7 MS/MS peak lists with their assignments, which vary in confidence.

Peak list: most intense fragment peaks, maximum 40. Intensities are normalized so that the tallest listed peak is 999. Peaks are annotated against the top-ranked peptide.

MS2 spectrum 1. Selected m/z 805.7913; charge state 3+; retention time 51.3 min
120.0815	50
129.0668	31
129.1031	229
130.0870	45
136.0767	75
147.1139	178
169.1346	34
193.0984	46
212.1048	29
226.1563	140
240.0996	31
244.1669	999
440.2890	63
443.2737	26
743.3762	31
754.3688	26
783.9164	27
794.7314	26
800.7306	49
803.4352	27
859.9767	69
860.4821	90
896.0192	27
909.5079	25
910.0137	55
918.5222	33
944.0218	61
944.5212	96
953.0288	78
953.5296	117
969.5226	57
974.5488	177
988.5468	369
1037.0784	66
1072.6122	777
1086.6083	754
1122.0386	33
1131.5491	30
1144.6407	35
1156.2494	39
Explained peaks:
129.1031 y1-H2O
130.0870 y1-NH3
147.1139 y1
226.1563 y2-H2O
244.1669 y2
440.2890 y4
803.4352 b16++
859.9767 b17++
860.4821 b17++ M+1
909.5079 b18++
944.0218 b19-H2O++
944.5212 b19-NH3++
953.0288 b19++
953.5296 b19++ M+1
969.5226 b9
988.5468 b20++
1037.0784 b21++
1086.6083 b22++
Proposed sequence: C[Pyro-carbamidomethyl]GSVTVRLIPAPRGTGIVSAPVPK
Match confidence: 0.35
Alternative assignments: nothing close

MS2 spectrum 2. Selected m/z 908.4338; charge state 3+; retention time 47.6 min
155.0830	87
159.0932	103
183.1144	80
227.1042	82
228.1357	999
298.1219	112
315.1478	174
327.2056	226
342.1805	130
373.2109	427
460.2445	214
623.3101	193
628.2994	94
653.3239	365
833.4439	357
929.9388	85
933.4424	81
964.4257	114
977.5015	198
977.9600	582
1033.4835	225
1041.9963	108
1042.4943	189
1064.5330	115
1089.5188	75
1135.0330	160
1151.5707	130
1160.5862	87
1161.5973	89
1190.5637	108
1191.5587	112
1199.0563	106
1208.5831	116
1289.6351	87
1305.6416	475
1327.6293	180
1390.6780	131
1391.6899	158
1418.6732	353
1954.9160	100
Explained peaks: none made
Proposed sequence: unidentified

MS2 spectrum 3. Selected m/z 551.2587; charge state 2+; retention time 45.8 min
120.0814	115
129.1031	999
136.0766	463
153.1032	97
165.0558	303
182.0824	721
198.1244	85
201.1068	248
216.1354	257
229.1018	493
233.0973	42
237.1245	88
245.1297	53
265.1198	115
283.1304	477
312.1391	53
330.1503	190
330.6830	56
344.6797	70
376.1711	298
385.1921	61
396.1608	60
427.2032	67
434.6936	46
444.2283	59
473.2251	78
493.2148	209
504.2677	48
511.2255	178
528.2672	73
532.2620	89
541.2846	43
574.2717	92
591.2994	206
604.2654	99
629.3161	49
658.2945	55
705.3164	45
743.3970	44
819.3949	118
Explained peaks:
120.0814 immonium F
136.0766 immonium Y
182.0824 y1
198.1244 b2-H2O
201.1068 int PM-CO
216.1354 b2
229.1018 int PM
233.0973 int MT
245.1297 int FP
265.1198 y2-H2O
283.1304 y2
312.1391 int PMT-H2O
330.1503 int PMT
344.6797 b6++
376.1711 int PMF
396.1608 y3-H2O
427.2032 b4-NH3
444.2283 b4
473.2251 int PMFP
493.2148 y4-H2O
504.2677 int KPMF
511.2255 y4
574.2717 b5-NH3
591.2994 b5
604.2654 int PMFPM
658.2945 y5
705.3164 int PMFPMT
819.3949 b7
Proposed sequence: SKPMFPMTY
Match confidence: 0.98
Alternative assignments: nothing close
Modifications: none; Theoretical neutral mass: 1100.5035 Da; Bonds covered: 6 of 8; Termini: one end was not made by the enzyme

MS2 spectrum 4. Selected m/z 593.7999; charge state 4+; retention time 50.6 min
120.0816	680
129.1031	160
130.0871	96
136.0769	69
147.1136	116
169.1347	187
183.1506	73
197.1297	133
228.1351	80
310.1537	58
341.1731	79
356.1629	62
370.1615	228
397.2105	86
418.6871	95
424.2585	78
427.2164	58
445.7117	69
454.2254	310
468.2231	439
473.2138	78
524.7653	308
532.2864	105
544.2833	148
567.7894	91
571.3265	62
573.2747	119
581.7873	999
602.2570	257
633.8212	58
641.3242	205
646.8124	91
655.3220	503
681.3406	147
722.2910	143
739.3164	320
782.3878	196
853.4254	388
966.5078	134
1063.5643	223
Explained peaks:
120.0816 immonium F
129.1031 y1-H2O
130.0871 y1-NH3
136.0769 immonium Y
147.1136 y1
169.1347 int PV-CO
197.1297 int PV
228.1351 int IN
310.1537 int ATH
341.1731 y5++
370.1615 b6++
397.2105 y3
418.6871 b7++
424.2585 int PVIN
427.2164 y7++
468.2231 b8++
473.2138 b4
524.7653 b9++
532.2864 y9++
544.2833 y4
571.3265 int PVINF
573.2747 b10-NH3++
581.7873 b10++
602.2570 b5
646.8124 b11-NH3++
655.3220 b11++
681.3406 y5
722.2910 b6-NH3
739.3164 b6
782.3878 y6
853.4254 y7
966.5078 y8
1063.5643 y9
Proposed sequence: [Carbamyl]-RGSEEHPVINFPLATHFSYK
Match confidence: 0.75
Alternative assignments: nothing close

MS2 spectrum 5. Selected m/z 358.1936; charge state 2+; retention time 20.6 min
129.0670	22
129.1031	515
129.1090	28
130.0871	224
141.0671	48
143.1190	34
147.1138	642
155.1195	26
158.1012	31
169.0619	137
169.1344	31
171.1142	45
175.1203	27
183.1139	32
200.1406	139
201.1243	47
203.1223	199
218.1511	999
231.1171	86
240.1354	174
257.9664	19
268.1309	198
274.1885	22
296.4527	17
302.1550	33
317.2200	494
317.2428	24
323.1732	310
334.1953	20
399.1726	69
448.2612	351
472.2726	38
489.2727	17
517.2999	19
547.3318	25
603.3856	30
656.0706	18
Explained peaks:
129.1031 y1-H2O
130.0871 y1-NH3
141.0671 a2
143.1190 int VA-CO
147.1138 y1
169.0619 b2
171.1142 int VA
200.1406 y2-H2O
201.1243 y2-NH3
203.1223 int VM-CO
218.1511 y2
231.1171 int VM
240.1354 a3
268.1309 b3
302.1550 int MVA
317.2200 y3
399.1726 b4
448.2612 y4
547.3318 y5
Proposed sequence: [Glu->pyro-Glu]-EGVMVAK
Match confidence: 0.75
Alternative assignments: nothing close

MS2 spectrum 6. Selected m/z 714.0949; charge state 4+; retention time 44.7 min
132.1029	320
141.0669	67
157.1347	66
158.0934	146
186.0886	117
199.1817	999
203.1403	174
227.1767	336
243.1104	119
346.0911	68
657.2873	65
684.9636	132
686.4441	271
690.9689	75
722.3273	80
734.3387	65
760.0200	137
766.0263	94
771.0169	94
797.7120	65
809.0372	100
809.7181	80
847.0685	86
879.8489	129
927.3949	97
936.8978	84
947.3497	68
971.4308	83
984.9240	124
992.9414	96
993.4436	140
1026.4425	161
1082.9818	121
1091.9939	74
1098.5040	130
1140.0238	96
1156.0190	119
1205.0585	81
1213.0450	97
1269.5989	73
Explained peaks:
132.1029 y1
199.1817 a2
203.1403 y2
227.1767 b2
346.0911 int DDD
766.0263 b21+++
992.9414 b18++
993.4436 b18++ M+1
1140.0238 b21-NH3++
1205.0585 b22++
Proposed sequence: ILDDDFTTHN[Deamidated]GHGATHNHPLTLQNAI
Match confidence: 0.35
Alternative assignments: ILDDDFTTHNGHGATHN[Deamidated]HPLTLQNAI (0.05)
Localization is not certain.

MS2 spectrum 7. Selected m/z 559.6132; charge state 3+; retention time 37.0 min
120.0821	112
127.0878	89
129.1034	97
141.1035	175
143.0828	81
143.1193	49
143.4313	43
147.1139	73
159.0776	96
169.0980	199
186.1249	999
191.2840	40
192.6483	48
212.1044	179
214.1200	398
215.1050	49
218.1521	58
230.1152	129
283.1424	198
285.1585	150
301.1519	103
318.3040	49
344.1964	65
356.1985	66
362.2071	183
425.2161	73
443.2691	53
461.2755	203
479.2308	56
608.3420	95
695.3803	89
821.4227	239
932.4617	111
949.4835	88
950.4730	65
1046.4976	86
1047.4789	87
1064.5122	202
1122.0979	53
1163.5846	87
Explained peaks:
120.0821 immonium F
129.1034 y1-H2O
143.0828 int AA
147.1139 y1
159.0776 int AS
186.1249 a2
212.1044 int AAS-H2O
214.1200 b2
215.1050 int VD
218.1521 y2
230.1152 int AAS
285.1585 b3
301.1519 int AASA
344.1964 y4-H2O
356.1985 b4
362.2071 y4
425.2161 b5-H2O
443.2691 y5-H2O
461.2755 y5
608.3420 y6
695.3803 y7
821.4227 y9
932.4617 y10-NH3
949.4835 y10
1046.4976 y11-H2O
1047.4789 y11-NH3
1064.5122 y11
1163.5846 y12
Proposed sequence: NVAASAVDQGS[Dehydrated]SFVGSAK
Match confidence: 0.80
Alternative assignments: nothing close

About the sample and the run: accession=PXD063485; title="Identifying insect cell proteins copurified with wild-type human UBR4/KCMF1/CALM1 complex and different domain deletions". The sample derives from Trichoplusia ni. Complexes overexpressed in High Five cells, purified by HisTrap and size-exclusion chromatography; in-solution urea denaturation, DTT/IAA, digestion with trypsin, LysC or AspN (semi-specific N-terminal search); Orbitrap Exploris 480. Conditions of this sample: strain: High Five cells; material: purified recombinant human UBR4/KCMF1/CALM1 complex with copurified insect proteins; extract: HisTrap affinity and size-exclusion purification. Cleavage enzyme: trypsin. MS instrument: Orbitrap Exploris 480 | fragmentation: HCD.